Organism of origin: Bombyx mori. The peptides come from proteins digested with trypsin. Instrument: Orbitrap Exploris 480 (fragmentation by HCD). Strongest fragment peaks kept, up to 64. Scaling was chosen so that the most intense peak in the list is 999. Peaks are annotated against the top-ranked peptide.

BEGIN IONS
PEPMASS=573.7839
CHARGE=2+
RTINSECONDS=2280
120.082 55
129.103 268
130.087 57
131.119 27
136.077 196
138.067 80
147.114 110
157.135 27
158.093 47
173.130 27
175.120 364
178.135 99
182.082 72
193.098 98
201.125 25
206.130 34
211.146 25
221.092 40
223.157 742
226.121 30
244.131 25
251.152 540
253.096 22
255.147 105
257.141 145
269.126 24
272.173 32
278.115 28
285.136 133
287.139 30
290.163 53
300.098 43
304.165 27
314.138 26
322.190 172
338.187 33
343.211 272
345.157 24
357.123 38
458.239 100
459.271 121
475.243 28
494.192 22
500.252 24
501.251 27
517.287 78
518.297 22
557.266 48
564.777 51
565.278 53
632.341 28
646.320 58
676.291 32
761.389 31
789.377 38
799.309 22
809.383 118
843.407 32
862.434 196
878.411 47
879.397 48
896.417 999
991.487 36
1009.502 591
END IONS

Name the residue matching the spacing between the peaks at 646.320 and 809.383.
The residue matching the gap of 163.063 is tyrosine (Y), residue mass 163.063.

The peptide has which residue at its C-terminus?
Arginine [R].

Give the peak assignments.
896.417  y7
223.157  a2
1009.502  y8
251.152  b2
175.120  y1
136.077  imm Y
809.383  y6
646.320  y5
565.278  parent-18^2 iso1
564.777  parent-18^2
879.397  y7-17
158.093  y1-17
878.411  y7-18
991.487  y8-18
338.187  b3
843.407  b7
287.139  y2-17
173.130  int(LS-28)
304.165  y2
501.251  b4
201.125  int(LS)
500.252  y4-17
494.192  int(SYEN)

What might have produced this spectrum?
- HLSYENVER [99%]